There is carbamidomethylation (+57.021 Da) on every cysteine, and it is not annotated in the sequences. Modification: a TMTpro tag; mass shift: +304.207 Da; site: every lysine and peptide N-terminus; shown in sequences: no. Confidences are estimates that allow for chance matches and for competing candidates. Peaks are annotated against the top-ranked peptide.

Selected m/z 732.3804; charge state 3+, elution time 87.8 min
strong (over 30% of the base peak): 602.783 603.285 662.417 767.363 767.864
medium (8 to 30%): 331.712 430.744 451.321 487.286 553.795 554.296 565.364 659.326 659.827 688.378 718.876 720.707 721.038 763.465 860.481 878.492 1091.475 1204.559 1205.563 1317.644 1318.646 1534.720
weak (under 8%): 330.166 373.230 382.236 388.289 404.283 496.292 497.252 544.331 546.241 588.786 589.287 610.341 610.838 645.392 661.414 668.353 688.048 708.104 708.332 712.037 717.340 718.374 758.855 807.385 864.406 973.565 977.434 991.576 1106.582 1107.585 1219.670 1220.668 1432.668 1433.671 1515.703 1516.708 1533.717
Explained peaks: y1 = 451.32 | y2 = 565.36 | y3 = 662.42 | y3++ = 331.71 | y4 = 763.47 | y4++ = 382.24 | y5 = 878.49 | y6 = 991.58 | y6++ = 496.29 | b1 = 404.28 | b5 = 977.43 | b6 = 1091.48 | b7 = 1204.56 | b8 = 1317.64 | b9 = 1432.67 | b10 = 1533.72 | y3-NH3 = 645.39 | y4-H2O++ = 373.23 | y5-H2O = 860.48 | y5-H2O++ = 430.74 | y6-H2O = 973.57 | y6-H2O++ = 487.29 | b7-H3PO4 = 1106.58 | b8-H3PO4 = 1219.67 | b10-H2O = 1515.70 | int IDT = 330.17 | b7 isotope = 1205.56 | b8-H3PO4 isotope = 1220.67 | b8 isotope = 1318.65 | b9 isotope = 1433.67
Sequence: VYS(ph)NENIIDTPNK
Certainty: firm, 98%
Modifications: phosphorylation on S3
Monoisotopic mass: 2194.1168 Da
Precursor error: +1.2 ppm
Neutral mass: 2194.119 Da
Order taken from the database: Y2-E5

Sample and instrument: Source species: Plasmodium falciparum 3D7. Sample conditions: strain: 3D7; material: schizonts; treatment: compound 2 for 2 h then washout for 15 min; extract: phosphopeptides (SMOAC TiO2 and Fe-NTA), high pH reversed-phase fraction; tmt mix: PKG-GFP control, pkg T695A and pkg T695E lines (rapamycin treated), 3 biological x 2 technical replicates; fraction: 4. Cleavage enzyme: trypsin. Note that the data were acquired on Orbitrap Eclipse with CID fragmentation.